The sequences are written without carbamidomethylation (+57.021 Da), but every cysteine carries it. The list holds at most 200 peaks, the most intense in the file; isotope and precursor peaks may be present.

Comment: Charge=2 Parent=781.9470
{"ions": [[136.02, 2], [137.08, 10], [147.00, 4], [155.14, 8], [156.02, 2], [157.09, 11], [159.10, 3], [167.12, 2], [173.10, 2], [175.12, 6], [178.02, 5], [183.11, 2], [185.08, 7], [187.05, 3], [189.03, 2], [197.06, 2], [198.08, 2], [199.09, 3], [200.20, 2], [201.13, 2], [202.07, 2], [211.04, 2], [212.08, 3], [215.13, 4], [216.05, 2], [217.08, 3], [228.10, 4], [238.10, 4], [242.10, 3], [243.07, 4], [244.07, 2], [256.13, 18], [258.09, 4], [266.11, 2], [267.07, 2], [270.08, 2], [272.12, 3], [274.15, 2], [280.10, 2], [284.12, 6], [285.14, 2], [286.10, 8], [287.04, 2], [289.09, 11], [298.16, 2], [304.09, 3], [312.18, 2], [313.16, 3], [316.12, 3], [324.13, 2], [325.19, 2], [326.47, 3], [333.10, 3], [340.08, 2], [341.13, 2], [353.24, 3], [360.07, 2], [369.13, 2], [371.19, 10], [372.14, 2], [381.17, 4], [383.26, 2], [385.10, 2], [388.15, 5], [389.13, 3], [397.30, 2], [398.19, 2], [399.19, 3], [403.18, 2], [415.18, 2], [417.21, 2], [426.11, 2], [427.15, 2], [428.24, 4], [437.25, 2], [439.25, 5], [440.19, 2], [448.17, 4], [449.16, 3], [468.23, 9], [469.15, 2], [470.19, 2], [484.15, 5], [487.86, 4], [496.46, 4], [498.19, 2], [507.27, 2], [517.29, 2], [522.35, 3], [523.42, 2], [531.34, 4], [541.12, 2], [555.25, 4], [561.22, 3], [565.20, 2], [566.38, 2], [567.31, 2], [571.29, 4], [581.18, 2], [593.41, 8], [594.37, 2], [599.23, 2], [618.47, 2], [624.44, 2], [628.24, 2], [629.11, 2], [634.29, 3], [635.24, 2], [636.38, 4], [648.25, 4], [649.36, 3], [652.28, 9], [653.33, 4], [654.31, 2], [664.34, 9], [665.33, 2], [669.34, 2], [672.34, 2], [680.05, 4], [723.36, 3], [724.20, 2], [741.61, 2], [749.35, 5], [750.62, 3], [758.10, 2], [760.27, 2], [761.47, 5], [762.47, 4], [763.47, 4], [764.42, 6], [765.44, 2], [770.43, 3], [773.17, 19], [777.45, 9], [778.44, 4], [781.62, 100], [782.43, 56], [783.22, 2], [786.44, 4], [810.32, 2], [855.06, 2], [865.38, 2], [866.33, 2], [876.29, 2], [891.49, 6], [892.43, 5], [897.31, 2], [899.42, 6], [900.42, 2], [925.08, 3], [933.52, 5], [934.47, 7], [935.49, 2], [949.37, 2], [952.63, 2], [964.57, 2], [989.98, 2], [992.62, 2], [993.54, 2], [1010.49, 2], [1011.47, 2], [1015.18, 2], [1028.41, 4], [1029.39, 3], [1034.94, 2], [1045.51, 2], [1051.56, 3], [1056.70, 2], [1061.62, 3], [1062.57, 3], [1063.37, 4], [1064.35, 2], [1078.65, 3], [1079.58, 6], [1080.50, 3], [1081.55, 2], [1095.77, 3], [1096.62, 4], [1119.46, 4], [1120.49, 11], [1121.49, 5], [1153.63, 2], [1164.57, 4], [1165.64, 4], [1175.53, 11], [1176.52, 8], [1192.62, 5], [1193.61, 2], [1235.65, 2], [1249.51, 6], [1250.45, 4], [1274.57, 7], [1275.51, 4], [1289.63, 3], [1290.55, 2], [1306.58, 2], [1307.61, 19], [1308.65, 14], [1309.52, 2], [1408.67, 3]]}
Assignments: 155.14 is y1+ +K[Label:13C(6)15N(2)], 256.13 is y2+ +T, 371.19 is y3+ +D, 484.15 is y4+ +L, 571.29 is y5+ +S, 672.34 is y6+ +T, 786.44 is y7+ +N, 899.42 is y8+ +I, 280.10 is b2+ +R[Label:13C(6)15N(4)]L, 381.17 is b3+ +T, 468.23 is b4+ +S, 565.20 is b5+ +P, 664.34 is b6+ +V, 777.45 is b7+ +I, 891.49 is b8+ +N, 992.62 is b9+ +T, 1079.58 is b10+ +S, 1192.62 is b11+ +L, 1307.61 is b12+ +D, 1408.67 is b13+ +T, 137.08 is y1-H2O+, 238.10 is y2-H2O+, 1289.63 is b12-H2O+, 353.24 is a3+, 636.38 is a6+, 773.17 is p-H2O++, 372.14 is y3+ isotope, 469.15 is b4+ isotope, 665.33 is b6+ isotope, 778.44 is b7+ isotope, 900.42 is y8+ isotope, 1080.50 is b10+ isotope, 1193.61 is b11+ isotope, 1308.65 is b12+ isotope
Likeliest peptide: R[Label:13C(6)15N(4)]LTSPVINTSLDTK[Label:13C(6)15N(2)] (99%)
PTMs: a heavy SILAC label on R1 and a heavy SILAC label on K14
Calculated mass: 1561.8794 Da
Share of listed intensity explained: 24%
Bonds covered: 12 of 13
From protein: Ankyrin repeat domain-containing protein 13A (ANKRD13A, Q8IZ07)
Protein's organism: Homo sapiens
Neutral mass: 1561.879 Da
Order not shown by the fragments: R1-L2

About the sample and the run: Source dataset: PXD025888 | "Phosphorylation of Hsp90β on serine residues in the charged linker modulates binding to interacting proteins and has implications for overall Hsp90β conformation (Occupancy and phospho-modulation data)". The sample was prepared from Homo sapiens. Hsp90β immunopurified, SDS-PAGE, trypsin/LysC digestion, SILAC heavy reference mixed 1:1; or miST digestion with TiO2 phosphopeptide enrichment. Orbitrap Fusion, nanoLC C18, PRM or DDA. Analysis was carried out on Orbitrap Fusion. Low-resolution MS/MS; allow 0.5 m/z on fragment masses.